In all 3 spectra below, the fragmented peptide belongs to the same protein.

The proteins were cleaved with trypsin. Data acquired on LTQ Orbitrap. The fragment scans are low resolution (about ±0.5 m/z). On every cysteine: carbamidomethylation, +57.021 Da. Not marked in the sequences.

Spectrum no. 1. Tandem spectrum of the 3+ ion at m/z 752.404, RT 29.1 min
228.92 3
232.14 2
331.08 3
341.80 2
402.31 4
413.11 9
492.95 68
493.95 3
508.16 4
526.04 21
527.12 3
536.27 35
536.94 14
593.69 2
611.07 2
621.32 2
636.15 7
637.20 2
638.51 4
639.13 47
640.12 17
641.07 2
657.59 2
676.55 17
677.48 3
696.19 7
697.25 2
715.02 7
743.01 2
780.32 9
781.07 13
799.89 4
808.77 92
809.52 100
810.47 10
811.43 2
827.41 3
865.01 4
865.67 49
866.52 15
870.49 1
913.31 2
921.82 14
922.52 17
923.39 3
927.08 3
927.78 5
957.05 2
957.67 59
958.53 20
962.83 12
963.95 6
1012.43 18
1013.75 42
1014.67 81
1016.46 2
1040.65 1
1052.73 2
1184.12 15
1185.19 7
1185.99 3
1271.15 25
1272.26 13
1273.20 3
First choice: DIIAILGMDELSPEDKLAVGR 99%
Peak assignments:
331.08  y3
492.95  y9++
780.32  y14++
808.77  y15++
865.67  y16++
921.82  y17++
957.67  y18++
1013.75  y19++
676.55  y19+++
228.92  b2
341.80  b3
413.11  b4
526.04  b5
639.13  b6
696.19  b7
827.41  b8
636.15  b12++
962.83  b18++
1012.43  b19++
508.16  b5-H2O
536.27  y10++ or b10++
527.12  b5 iso1
640.12  b6 iso1
697.25  b7 iso1

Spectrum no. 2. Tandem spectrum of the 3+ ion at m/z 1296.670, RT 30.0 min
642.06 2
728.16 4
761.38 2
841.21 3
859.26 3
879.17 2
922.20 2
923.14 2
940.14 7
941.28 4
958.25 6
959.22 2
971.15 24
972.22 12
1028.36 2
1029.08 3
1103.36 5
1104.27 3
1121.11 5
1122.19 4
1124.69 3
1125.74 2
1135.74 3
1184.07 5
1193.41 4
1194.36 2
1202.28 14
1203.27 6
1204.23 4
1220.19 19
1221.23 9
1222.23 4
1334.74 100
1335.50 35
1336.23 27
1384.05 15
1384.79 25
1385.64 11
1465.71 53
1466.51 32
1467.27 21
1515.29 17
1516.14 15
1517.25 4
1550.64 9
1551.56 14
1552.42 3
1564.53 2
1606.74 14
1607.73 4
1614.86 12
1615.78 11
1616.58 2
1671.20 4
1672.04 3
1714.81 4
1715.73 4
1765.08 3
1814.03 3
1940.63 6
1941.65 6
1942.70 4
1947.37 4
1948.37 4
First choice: TGSITSIQAVYVPADDLTDPSPATTFLHLDSTVVLSR 99%
Peak assignments:
922.20  y17++
1940.63  y18
1334.74  y25++
1384.05  y26++
1465.71  y27++
1515.29  y28++
1550.64  y29++
1614.86  y30++
1671.20  y31++
1714.81  y32++
1765.08  y33++
958.25  b10
1121.11  b11
1220.19  b12
642.06  b7-H2O
841.21  b9-H2O
940.14  b10-H2O
1103.36  b11-H2O
1202.28  b12-H2O
971.15  y9-H2O or y18++
959.22  b10 iso1
1122.19  b11 iso1
1221.23  b12 iso1
1941.65  y18 iso1

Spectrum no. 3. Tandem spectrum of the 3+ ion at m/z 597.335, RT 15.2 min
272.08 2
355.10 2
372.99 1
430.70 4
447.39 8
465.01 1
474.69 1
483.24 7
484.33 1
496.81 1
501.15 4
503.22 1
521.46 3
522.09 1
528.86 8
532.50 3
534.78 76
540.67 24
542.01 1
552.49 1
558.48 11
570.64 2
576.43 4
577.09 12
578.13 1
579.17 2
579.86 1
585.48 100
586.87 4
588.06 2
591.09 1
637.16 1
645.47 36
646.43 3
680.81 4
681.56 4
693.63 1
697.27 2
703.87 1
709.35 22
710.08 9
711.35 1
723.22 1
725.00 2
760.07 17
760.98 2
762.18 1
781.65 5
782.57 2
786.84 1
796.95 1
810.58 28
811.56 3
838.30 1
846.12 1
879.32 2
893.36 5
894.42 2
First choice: VATTGAPISVPVGHGTLGR 99%
Peak assignments:
893.36  y9
447.39  y9++
645.47  y13++
430.70  y13+++
680.81  y14++
709.35  y15++
760.07  y16++
810.58  y17++
501.15  b6
534.78  y17-H2O+++
558.48  y18-H2O+++
355.10  b4-H2O
483.24  b6-H2O
540.67  y11++ or y17+++
484.33  b6-H2O iso1
894.42  y9 iso1

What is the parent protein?
ATP synthase subunit beta (atpD, A0AAW4QE12, Ralstonia pickettii).

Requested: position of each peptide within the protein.
VATTGAPISVPVGHGTLGR (77-95), TGSITSIQAVYVPADDLTDPSPATTFLHLDSTVVLSR (296-332), DIIAILGMDELSPEDKLAVGR (381-401).

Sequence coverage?
The peptides cover 77 of the 469 residues, i.e. 16%.